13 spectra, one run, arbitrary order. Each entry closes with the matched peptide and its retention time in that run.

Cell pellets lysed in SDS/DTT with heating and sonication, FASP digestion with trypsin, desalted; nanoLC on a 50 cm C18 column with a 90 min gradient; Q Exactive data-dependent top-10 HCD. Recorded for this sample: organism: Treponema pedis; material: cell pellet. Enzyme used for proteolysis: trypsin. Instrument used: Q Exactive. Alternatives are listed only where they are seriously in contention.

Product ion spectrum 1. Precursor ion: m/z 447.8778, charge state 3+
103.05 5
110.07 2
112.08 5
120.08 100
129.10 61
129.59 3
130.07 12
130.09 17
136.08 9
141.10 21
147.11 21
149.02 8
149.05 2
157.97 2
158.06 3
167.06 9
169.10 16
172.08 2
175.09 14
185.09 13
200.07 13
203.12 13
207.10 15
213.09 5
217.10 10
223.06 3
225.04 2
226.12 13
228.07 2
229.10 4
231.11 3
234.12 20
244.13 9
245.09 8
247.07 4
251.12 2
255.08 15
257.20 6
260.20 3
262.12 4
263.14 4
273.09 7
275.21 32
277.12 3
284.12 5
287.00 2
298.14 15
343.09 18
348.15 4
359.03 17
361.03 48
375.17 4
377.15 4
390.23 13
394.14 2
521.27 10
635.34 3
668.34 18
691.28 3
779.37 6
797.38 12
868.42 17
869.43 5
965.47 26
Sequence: NFDPAEFMDKK
Confidence: 99%
Lower-ranked matches: none in contention
Labelled peaks: 120.08 -> immonium F; 129.10 -> y1-H2O; 129.59 -> y2-NH3 2+; 130.09 -> y1-NH3; 141.10 -> PA-CO internal; 147.11 -> y1; 169.10 -> PA internal; 185.09 -> DP-CO internal; 213.09 -> DP internal; 234.12 -> a2; 244.13 -> DK internal; 245.09 -> b2-NH3; 247.07 -> MD internal; 257.20 -> y2-H2O; 262.12 -> b2; 275.21 -> y2; 277.12 -> EF internal; 284.12 -> DPA internal; 298.14 -> PAE internal; 348.15 -> AEF internal; 375.17 -> MDK internal; 377.15 -> b3; 390.23 -> y3; 394.14 -> FMD internal; 521.27 -> y4; 668.34 -> y5; 691.28 -> PAEFMD internal; 779.37 -> y6-H2O; 797.38 -> y6; 868.42 -> y7; 965.47 -> y8
Elution time: 43.0 minutes

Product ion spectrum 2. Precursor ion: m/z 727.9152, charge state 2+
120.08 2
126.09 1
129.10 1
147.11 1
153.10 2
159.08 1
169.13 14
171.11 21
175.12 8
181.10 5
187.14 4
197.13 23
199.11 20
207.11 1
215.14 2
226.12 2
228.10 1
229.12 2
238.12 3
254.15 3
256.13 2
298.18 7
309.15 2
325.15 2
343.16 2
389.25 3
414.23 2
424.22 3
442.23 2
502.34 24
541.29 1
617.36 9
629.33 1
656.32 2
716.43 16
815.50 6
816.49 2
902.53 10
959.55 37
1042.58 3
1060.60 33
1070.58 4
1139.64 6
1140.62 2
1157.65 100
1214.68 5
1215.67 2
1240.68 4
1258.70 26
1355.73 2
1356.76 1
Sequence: VPTPTGSVVDLTIR
Confidence: 99%
Lower-ranked matches: none in contention
Labelled peaks: 159.08 -> TG internal; 169.13 -> a2; 171.11 -> PT-CO internal; 175.12 -> y1; 181.10 -> PT-H2O internal; 187.14 -> LT-CO internal; 197.13 -> b2; 199.11 -> PT internal; 215.14 -> LT internal; 229.12 -> DL internal; 238.12 -> PTG-H2O internal; 256.13 -> PTG internal; 298.18 -> b3; 343.16 -> PTGS internal; 389.25 -> y3; 442.23 -> PTGSV internal; 502.34 -> y4; 541.29 -> PTGSVV internal; 617.36 -> y5; 716.43 -> y6; 815.50 -> y7; 902.53 -> y8; 959.55 -> y9; 1042.58 -> y10-H2O; 1060.60 -> y10; 1139.64 -> y11-H2O; 1140.62 -> y11-NH3; 1157.65 -> y11; 1240.68 -> y12-H2O; 1258.70 -> y12
Elution time: 50.0 minutes

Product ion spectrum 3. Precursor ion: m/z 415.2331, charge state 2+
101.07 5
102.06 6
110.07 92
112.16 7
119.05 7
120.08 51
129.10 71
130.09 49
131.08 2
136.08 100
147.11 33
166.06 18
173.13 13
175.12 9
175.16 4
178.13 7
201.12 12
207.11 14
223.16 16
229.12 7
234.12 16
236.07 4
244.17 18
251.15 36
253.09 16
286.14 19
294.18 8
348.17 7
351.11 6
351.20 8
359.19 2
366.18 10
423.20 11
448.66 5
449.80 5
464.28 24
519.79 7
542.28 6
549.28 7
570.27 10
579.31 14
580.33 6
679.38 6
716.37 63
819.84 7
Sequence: LHDLGFK
Confidence: 99%
Lower-ranked matches: none in contention
Labelled peaks: 110.07 -> immonium H; 120.08 -> immonium F; 129.10 -> y1-H2O; 130.09 -> y1-NH3; 147.11 -> y1; 201.12 -> DL-CO internal; 223.16 -> a2; 229.12 -> DL internal; 251.15 -> b2; 253.09 -> HD internal; 286.14 -> DLG internal; 294.18 -> y2; 348.17 -> b3-H2O; 351.20 -> y3; 366.18 -> b3; 423.20 -> HDLG internal; 464.28 -> y4; 579.31 -> y5; 716.37 -> y6
Elution time: 30.0 minutes

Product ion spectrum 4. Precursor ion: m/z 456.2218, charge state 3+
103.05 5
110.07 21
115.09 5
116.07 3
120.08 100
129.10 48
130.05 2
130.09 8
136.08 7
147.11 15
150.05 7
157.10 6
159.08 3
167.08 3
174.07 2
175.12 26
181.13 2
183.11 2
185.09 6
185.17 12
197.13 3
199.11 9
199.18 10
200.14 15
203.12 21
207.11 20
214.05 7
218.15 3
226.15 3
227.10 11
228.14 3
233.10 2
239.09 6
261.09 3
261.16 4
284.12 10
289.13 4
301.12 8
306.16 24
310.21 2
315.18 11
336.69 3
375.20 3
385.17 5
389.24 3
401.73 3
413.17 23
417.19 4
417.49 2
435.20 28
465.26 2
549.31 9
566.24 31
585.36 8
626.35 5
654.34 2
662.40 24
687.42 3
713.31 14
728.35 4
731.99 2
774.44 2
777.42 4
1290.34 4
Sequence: KIPEGEFMEMR
Confidence: 99%
Lower-ranked matches: none in contention
Labelled peaks: 120.08 -> immonium F; 175.12 -> y1; 284.12 -> PEG internal; 289.13 -> y2-NH3; 306.16 -> y2; 413.17 -> y6-NH3 2+; 417.19 -> y3-H2O; 435.20 -> y3; 566.24 -> y4; 626.35 -> a6; 654.34 -> b6; 713.31 -> y5
Elution time: 40.6 minutes

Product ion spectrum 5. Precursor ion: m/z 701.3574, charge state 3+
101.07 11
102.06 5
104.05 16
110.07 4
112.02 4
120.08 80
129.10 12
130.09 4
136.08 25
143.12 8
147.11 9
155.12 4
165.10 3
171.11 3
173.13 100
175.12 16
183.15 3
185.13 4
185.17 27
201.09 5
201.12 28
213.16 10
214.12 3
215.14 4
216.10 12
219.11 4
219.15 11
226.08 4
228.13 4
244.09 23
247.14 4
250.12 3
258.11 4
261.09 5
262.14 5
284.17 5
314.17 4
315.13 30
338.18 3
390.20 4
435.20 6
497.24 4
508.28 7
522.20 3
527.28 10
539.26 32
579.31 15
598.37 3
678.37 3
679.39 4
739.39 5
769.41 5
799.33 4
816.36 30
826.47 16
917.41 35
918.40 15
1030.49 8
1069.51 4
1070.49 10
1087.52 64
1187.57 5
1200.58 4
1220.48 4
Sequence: LVNEAIEFVGLTNYSNYR
Confidence: 99%
Lower-ranked matches: none in contention
Labelled peaks: 102.06 -> immonium E; 120.08 -> immonium F; 136.08 -> immonium Y; 143.12 -> GL-CO internal; 171.11 -> GL internal; 175.12 -> y1; 185.13 -> AI internal; 185.17 -> a2; 201.09 -> EA internal; 213.16 -> b2; 214.12 -> VN internal; 215.14 -> LT internal; 216.10 -> TN internal; 219.15 -> FV-CO internal; 226.08 -> NE-H2O internal; 244.09 -> NE internal; 247.14 -> FV internal; 314.17 -> EAI internal; 315.13 -> NEA internal; 338.18 -> y2; 390.20 -> IEF internal; 435.20 -> y3-NH3; 527.28 -> b5; 539.26 -> y4; 769.41 -> b7; 799.33 -> y6-NH3; 816.36 -> y6; 917.41 -> y7; 1030.49 -> y8; 1069.51 -> y9-H2O; 1070.49 -> y9-NH3; 1087.52 -> y9
Elution time: 63.4 minutes

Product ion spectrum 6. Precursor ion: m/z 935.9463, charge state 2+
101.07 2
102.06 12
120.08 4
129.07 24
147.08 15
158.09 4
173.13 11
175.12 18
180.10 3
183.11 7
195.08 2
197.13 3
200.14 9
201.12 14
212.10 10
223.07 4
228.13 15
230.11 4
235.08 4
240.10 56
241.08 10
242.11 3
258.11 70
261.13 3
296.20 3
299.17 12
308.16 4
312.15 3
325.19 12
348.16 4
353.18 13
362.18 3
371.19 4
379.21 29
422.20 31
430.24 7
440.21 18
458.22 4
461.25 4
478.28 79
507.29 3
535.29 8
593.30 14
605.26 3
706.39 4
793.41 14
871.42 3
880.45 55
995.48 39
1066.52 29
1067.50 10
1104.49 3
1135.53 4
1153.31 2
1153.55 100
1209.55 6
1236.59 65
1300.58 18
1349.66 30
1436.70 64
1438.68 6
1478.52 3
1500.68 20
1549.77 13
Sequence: EQISLM[+15.9949]SADSSLDVGFR
Confidence: 99%
Lower-ranked matches: none in contention
Labelled peaks: 101.07 -> immonium Q; 102.06 -> a1; 120.08 -> immonium F; 158.09 -> y1-NH3; 173.13 -> IS-CO internal; 175.12 -> y1; 183.11 -> IS-H2O internal; 201.12 -> IS internal; 230.11 -> a2; 235.08 -> M[+15.9949]S internal; 240.10 -> b2-H2O; 241.08 -> b2-NH3; 258.11 -> b2; 261.13 -> LM[+15.9949] internal; 348.16 -> SLM[+15.9949] internal; 353.18 -> b3-H2O; 362.18 -> y3-NH3; 371.19 -> b3; 379.21 -> y3; 440.21 -> b4-H2O; 458.22 -> b4; 461.25 -> y4-NH3; 478.28 -> y4; 593.30 -> y5; 706.39 -> y6; 793.41 -> y7; 871.42 -> y16 2+; 880.45 -> y8; 995.48 -> y9; 1066.52 -> y10; 1135.53 -> y11-H2O; 1153.55 -> y11; 1236.59 -> y12-CH4SO; 1300.58 -> y12; 1436.70 -> y14-CH4SO; 1500.68 -> y14
Elution time: 54.7 minutes

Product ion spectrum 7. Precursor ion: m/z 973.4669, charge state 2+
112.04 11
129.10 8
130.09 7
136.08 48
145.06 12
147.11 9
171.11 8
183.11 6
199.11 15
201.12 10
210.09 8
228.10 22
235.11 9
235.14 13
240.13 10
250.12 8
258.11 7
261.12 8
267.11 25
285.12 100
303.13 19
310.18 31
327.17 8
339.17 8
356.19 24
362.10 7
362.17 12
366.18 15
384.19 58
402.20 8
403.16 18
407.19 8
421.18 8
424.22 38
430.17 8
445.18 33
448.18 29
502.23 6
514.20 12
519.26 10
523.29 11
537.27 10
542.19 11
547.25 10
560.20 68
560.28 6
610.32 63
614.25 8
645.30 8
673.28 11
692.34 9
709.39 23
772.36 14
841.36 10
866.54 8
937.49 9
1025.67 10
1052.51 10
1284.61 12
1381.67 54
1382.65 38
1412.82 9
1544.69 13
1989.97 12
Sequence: GSGTVYPTMDDIVSVNYK
Confidence: 99%
Lower-ranked matches: none in contention
Labelled peaks: 129.10 -> y1-H2O; 130.09 -> y1-NH3; 136.08 -> immonium Y; 145.06 -> b2; 147.11 -> y1; 171.11 -> PT-CO internal; 183.11 -> TV-H2O internal; 199.11 -> PT internal; 201.12 -> TV internal; 261.12 -> YP internal; 285.12 -> b4-H2O; 303.13 -> b4; 310.18 -> y2; 362.10 -> MDD internal; 362.17 -> YPT internal; 384.19 -> b5-H2O; 402.20 -> b5; 407.19 -> y3-NH3; 424.22 -> y3; 445.18 -> PTMD internal; 523.29 -> y4; 547.25 -> b6-H2O; 560.20 -> PTMDD internal; 610.32 -> y5; 673.28 -> PTMDDI internal; 709.39 -> y6; 937.49 -> y8; 1052.51 -> y9; 1284.61 -> y11; 1381.67 -> y12
Elution time: 54.6 minutes

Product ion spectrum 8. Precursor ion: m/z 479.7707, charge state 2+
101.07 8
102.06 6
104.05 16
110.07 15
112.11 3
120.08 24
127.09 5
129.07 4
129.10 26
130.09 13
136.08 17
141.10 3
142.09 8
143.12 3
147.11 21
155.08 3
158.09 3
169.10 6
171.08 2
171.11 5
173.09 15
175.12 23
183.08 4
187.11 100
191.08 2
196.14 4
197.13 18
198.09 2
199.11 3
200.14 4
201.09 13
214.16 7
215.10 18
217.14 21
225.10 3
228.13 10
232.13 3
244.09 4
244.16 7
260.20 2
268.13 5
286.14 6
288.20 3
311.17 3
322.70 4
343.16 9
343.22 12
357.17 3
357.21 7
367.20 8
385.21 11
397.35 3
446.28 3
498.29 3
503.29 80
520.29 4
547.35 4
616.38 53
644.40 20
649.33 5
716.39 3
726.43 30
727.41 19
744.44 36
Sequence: DVQLGGTLR
Confidence: 99%
Lower-ranked matches: none in contention
Labelled peaks: 143.12 -> LG-CO internal; 158.09 -> y1-NH3; 171.11 -> LG internal; 175.12 -> y1; 187.11 -> a2; 200.14 -> VQ-CO internal; 215.10 -> b2; 228.13 -> VQ internal; 288.20 -> y2; 343.16 -> b3; 503.29 -> y5; 616.38 -> y6; 726.43 -> y7-H2O; 727.41 -> y7-NH3; 744.44 -> y7
Elution time: 35.4 minutes

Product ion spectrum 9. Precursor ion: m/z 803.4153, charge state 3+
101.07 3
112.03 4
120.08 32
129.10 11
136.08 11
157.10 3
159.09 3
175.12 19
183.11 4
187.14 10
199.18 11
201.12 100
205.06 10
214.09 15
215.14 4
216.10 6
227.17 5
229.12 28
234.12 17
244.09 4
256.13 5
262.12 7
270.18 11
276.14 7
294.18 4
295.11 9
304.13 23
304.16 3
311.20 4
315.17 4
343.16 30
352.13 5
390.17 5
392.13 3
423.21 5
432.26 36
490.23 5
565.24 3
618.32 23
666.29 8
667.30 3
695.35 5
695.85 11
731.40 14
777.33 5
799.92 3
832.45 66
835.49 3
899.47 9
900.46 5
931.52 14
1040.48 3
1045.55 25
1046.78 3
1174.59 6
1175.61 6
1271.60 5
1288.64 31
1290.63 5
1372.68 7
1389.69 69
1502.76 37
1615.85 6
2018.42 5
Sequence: DINFM[+15.9949]GVIITNENVTLADKER
Confidence: 90%
Lower-ranked matches: none in contention
Labelled peaks: 120.08 -> immonium F; 129.10 -> GV-CO internal; 157.10 -> GV internal; 175.12 -> y1; 187.14 -> IT-CO internal; 199.18 -> II-CO internal; 201.12 -> a2; 205.06 -> M[+15.9949]G internal; 215.14 -> IT internal; 216.10 -> TN internal; 227.17 -> II internal; 229.12 -> b2; 234.12 -> NF-CO internal; 244.09 -> NE internal; 262.12 -> NF internal; 270.18 -> GVI internal; 295.11 -> FM[+15.9949] internal; 304.13 -> M[+15.9949]GV internal; 304.16 -> y2; 315.17 -> a3; 343.16 -> b3; 352.13 -> FM[+15.9949]G internal; 432.26 -> y3; 490.23 -> b4; 618.32 -> y5; 695.35 -> y12 2+; 731.40 -> y6; 799.92 -> y14-NH3 2+; 832.45 -> y7; 931.52 -> y8; 1045.55 -> y9; 1174.59 -> y10; 1271.60 -> y11-NH3; 1288.64 -> y11; 1372.68 -> y12-NH3; 1389.69 -> y12; 1502.76 -> y13; 1615.85 -> y14
Elution time: 57.5 minutes

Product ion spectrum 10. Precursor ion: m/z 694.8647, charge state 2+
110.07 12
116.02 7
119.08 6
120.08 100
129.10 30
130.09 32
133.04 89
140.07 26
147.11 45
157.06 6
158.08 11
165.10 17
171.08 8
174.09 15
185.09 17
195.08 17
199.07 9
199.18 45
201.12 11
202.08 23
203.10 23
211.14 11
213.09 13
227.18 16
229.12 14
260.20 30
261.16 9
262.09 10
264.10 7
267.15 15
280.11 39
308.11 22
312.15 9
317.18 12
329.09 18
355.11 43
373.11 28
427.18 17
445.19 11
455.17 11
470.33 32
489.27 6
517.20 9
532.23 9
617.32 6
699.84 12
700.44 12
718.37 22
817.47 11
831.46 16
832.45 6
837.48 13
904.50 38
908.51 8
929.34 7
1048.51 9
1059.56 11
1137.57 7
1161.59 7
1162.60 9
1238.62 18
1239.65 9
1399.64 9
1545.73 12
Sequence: ESIDILTQEVNK
Confidence: 90%
Lower-ranked matches: none in contention
Labelled peaks: 129.10 -> y1-H2O; 130.09 -> y1-NH3; 147.11 -> y1; 199.07 -> b2-H2O; 261.16 -> y2; 312.15 -> b3-H2O; 427.18 -> b4-H2O; 445.19 -> b4; 489.27 -> y4; 617.32 -> y5; 718.37 -> y6; 831.46 -> y7; 1059.56 -> y9
Elution time: 46.3 minutes

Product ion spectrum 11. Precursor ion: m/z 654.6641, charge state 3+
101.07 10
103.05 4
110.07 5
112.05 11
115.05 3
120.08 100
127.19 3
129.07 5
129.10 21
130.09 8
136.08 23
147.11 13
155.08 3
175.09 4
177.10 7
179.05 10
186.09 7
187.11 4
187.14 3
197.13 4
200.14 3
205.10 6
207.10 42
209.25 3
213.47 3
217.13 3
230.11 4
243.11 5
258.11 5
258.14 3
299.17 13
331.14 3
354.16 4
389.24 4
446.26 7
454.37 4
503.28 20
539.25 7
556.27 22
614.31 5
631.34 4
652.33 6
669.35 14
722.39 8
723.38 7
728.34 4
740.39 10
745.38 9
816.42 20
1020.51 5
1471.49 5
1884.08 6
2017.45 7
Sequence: QEIGQIAMAGFANQGGLEK
Confidence: 99%
Lower-ranked matches: none in contention
Labelled peaks: 101.07 -> a1; 115.05 -> GG internal; 120.08 -> immonium F; 129.07 -> AG internal; 129.10 -> y1-H2O; 130.09 -> y1-NH3; 147.11 -> y1; 177.10 -> GF-CO internal; 186.09 -> GQ internal; 205.10 -> GF internal; 230.11 -> a2; 243.11 -> NQ internal; 258.11 -> b2; 258.14 -> y2-H2O; 299.17 -> IGQ internal; 331.14 -> AMAG internal; 354.16 -> b3-NH3; 389.24 -> y3; 446.26 -> y4; 503.28 -> y5; 539.25 -> b5-NH3; 556.27 -> b5; 614.31 -> y6-NH3; 631.34 -> y6; 652.33 -> b6-NH3; 669.35 -> b6; 722.39 -> b7-H2O; 740.39 -> b7; 745.38 -> y7; 816.42 -> y8; 1020.51 -> y10
Elution time: 53.6 minutes

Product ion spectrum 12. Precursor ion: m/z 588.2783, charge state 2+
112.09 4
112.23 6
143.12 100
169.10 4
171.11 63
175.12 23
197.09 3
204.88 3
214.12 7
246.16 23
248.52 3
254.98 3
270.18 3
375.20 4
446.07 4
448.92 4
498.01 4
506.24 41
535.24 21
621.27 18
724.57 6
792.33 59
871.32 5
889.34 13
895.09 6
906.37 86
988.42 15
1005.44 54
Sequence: AVVNGNDMEAR
Confidence: 99%
Lower-ranked matches: none in contention
Labelled peaks: 112.09 -> immonium R-NH3; 143.12 -> a2; 171.11 -> b2; 175.12 -> y1; 214.12 -> VN internal; 246.16 -> y2; 270.18 -> b3; 375.20 -> y3; 506.24 -> y4; 621.27 -> y5; 792.33 -> y7; 889.34 -> y8-NH3; 906.37 -> y8; 988.42 -> y9-NH3; 1005.44 -> y9
Elution time: 23.7 minutes

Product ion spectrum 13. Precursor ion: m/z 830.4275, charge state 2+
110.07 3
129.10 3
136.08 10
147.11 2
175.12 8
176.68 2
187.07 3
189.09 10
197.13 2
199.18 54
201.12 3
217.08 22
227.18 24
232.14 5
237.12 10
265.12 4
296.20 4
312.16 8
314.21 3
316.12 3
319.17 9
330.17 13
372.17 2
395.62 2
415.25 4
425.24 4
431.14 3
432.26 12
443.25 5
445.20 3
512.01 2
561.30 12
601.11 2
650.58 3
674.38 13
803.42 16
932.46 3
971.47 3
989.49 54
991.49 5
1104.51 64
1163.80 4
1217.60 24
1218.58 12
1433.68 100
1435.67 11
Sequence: IISEIDGEEIELSGR
Confidence: 99%
Lower-ranked matches: none in contention
Labelled peaks: 175.12 -> y1; 187.07 -> GE internal; 189.09 -> SE-CO internal; 199.18 -> a2; 201.12 -> IS internal; 217.08 -> SE internal; 227.18 -> b2; 232.14 -> y2; 296.20 -> b3-H2O; 312.16 -> ISE-H2O internal; 314.21 -> b3; 316.12 -> GEE internal; 319.17 -> y3; 330.17 -> ISE internal; 372.17 -> EEI internal; 415.25 -> a4; 425.24 -> b4-H2O; 431.14 -> DGEE internal; 432.26 -> y4; 443.25 -> b4; 445.20 -> SEID internal; 561.30 -> y5; 674.38 -> y6; 803.42 -> y7; 932.46 -> y8; 971.47 -> y9-H2O; 989.49 -> y9; 1104.51 -> y10; 1217.60 -> y11; 1433.68 -> y13
Elution time: 49.9 minutes